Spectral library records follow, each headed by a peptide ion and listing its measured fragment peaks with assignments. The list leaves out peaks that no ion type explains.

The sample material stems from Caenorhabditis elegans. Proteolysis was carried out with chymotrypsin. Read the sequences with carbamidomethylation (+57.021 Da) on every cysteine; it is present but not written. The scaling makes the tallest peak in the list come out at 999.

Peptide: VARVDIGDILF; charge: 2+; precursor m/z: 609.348
120.081 38 immonium F
166.086 65 y1
279.171 52 y2
541.310 56 b5
654.395 17 b6
711.417 15 b7
826.442 999 b8
911.531 25 a9
939.526 280 b9
1024.616 36 a10
1052.610 46 b10
Estimated confidence: very strong

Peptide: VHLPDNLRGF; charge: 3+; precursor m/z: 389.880
110.071 102 immonium H
120.081 415 immonium F
166.086 134 y1
209.140 77 a2
213.087 43 int(PD)
223.108 79 y2
223.156 89 int(HL-CO)
237.135 999 b2
251.151 128 int(HL)
350.219 760 b3
362.182 72 y3-NH3
379.209 331 y3
492.293 217 y4
589.309 160 y5-NH3
606.337 108 y5
704.336 101 y6-NH3
Estimated confidence: very strong

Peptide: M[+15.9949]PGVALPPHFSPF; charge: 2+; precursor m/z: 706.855
157.097 49 int(GV)
181.097 223 b2-CH4SO
185.092 71 int(SP)
217.101 70 a2
235.119 72 int(PH)
238.119 68 b3-CH4SO
245.096 280 b2
254.150 67 int(PGV)
263.139 437 y2
285.134 98 int(HF)
302.117 93 b3
325.187 87 int(PGVA)
350.172 101 y3
372.167 66 int(HFS)
373.190 154 a4
401.186 127 b4
408.225 73 b5-CH4SO
458.738 72 b9 2+
469.220 52 int(PHFS)
472.223 103 b5
479.240 168 int(PPHF)
521.309 152 b6-CH4SO
585.307 139 b6
634.299 85 y5
731.353 101 y6
810.395 70 y7-H2O
828.406 999 y7
898.460 59 b9-H2O
941.489 64 y8
Estimated confidence: very strong